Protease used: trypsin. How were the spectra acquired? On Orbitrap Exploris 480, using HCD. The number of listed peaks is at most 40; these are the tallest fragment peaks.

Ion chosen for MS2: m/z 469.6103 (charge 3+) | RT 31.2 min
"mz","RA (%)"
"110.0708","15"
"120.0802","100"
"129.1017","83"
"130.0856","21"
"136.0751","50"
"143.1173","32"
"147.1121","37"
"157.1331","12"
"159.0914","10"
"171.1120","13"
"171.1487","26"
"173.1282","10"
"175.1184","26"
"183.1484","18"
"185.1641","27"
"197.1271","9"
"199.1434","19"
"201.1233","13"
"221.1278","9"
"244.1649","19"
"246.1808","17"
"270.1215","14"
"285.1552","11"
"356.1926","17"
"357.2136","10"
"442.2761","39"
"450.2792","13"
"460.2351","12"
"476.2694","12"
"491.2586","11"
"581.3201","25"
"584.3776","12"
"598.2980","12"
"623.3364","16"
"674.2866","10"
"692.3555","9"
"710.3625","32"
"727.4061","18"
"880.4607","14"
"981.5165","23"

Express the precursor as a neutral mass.
1405.809 Da. Working: subtract the proton mass 1.00728 from the m/z, then multiply by 3.

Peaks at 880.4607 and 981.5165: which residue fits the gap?
A residue mass of 101.0477, that of threonine (T), matches the observed gap of 101.0558.

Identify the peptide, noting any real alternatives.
{"KVVVTGIEMFRK": 0.99}

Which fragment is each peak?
[(120.0802, "immonium F"), (129.1017, "y1-H2O+"), (147.1121, "y1+"), (710.3625, "y5+"), (581.3201, "y4+"), (981.5165, "y8+"), (130.0856, "y1-NH3+"), (880.4607, "y7+"), (450.2792, "y3+"), (584.3776, "b6+"), (491.2586, "y8++"), (357.2136, "int. VVTG"), (692.3555, "y5-H2O+")]

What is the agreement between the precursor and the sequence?
The mass error is -1.8 ppm, as the calculated m/z is 469.6111.

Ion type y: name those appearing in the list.
y1, y3, y4, y5, y7 and y8.